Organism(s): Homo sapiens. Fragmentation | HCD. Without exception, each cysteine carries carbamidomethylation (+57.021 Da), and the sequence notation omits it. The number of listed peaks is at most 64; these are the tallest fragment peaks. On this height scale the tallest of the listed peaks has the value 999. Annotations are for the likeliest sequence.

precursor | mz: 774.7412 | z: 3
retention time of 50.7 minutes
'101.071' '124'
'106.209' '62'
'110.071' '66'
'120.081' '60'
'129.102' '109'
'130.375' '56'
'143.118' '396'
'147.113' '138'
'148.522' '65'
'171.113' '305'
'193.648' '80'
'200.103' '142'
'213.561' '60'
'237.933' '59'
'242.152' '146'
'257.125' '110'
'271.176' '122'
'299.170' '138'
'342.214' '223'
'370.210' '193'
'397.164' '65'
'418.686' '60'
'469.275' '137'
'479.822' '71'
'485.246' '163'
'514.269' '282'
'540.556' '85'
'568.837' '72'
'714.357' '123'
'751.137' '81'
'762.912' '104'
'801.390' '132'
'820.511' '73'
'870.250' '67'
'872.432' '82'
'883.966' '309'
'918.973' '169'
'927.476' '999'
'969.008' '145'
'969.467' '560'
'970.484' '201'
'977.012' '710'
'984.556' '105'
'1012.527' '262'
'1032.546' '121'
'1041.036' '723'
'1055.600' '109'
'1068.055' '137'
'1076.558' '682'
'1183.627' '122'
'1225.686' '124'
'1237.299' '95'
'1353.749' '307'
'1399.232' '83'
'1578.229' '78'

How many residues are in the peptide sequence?
23 residues in total.

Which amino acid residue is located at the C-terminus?
Asparagine, symbol N.

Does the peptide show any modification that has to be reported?
No, none.

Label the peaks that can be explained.
101.071: Q immonium; 143.118: a2; 171.113: b2; 200.103: internal AQ; 242.152: b3; 271.176: a4; 299.170: b4; 342.214: a5; 370.210: b5; 469.275: b6; 485.246: y9 2+; 514.269: y4; 714.357: y6; 762.912: y14 2+; 801.390: y7; 872.432: y8; 883.966: y16 2+; 918.973: y17-NH3 2+; 927.476: y17 2+; 969.467: y9; 977.012: y18 2+; 1012.527: y19 2+; 1032.546: y20-NH3 2+; 1041.036: y20 2+; 1068.055: y21-NH3 2+; 1076.558: y21 2+; 1225.686: b13; 1353.749: b14

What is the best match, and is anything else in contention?
GLAGAVSELLRSAQPASAEPRQN, confident

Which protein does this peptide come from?
Talin-1 (TLN1, Q9Y490), residues 614 to 636.

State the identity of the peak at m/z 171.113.
m/z 171.113 represents b2, namely the first 2 residues (GL), charge 1+.